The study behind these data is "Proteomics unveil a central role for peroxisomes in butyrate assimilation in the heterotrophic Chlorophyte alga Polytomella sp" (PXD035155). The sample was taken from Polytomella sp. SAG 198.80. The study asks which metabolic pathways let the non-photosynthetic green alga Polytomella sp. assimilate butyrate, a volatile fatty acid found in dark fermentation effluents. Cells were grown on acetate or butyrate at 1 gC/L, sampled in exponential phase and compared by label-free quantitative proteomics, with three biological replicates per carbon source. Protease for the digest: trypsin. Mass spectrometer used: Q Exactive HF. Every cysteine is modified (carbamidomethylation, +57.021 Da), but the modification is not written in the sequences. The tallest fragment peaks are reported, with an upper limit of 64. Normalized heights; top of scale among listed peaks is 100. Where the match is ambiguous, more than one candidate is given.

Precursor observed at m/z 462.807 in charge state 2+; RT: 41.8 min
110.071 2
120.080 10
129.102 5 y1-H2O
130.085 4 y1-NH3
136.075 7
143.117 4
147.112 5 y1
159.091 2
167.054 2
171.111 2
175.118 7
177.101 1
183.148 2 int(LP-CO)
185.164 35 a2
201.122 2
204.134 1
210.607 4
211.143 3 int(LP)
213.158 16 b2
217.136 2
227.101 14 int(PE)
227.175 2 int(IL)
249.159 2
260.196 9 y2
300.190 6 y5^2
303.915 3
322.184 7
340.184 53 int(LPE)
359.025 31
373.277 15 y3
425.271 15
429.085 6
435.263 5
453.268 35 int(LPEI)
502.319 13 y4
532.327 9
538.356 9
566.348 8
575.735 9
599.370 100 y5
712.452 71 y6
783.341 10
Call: LVLPEILK
Estimated probability: 0.99
Molecular formula: C45H81N9O11; Theoretical neutral mass: 923.6056 Da; Intensity explained: 71%; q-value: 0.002; Protein match: TOG domain-containing protein (PPAR00522_LOCUS4148, A0A7S0US41); Order not shown by the fragments: L1-V2